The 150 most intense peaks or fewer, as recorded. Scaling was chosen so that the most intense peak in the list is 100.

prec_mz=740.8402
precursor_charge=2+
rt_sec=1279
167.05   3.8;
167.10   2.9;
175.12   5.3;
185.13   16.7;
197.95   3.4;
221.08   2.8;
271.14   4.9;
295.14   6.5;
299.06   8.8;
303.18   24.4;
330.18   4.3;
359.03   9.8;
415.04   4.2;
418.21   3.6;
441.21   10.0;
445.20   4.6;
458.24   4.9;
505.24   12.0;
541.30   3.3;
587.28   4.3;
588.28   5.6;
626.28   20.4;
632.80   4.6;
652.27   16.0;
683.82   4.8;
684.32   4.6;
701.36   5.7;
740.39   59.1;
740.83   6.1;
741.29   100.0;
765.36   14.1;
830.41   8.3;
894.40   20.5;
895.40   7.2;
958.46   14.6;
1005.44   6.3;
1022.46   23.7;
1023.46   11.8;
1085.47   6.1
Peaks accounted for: 175.12 (y1 +R); 303.18 (y2 +Q); 418.21 (y3 +D); 505.24 (y4 +S); 652.27 (y5 +M(ox)); 765.36 (y6 +I); 894.40 (y7 +E); 1022.46 (y8 +Q); 632.80 (y9^2 +K(gg)); 587.28 (b4); 588.28 (y5-CH4SO); 701.36 (y6-CH4SO); 958.46 (y8-CH4SO); 1005.44 (y8-NH3); 441.21 (b3-H2O); 330.18 (int(SK(gg))); 458.24 (int(SK(gg)Q)); 895.40 (y7 13C); 1023.46 (y8 13C)
Peptide: (ac)-SSK(gg)QEIM(ox)SDQR
Confidence: 0.99
Formula: C57H97N19O25S; Theoretical neutral mass: 1479.6624 Da; Backbone bonds with an ion: 9 of 10; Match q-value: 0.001

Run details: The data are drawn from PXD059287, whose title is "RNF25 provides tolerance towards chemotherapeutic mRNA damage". Organism: Homo sapiens. Recorded for this sample: strain: HAP1; material: cells; dose: 5 µM; time: 4 hours; extract: diGly (ubiquitin remnant) peptide enrichment. Proteins were proteolysed with trypsin. Instrument: Q Exactive Plus; fragmentation: HCD.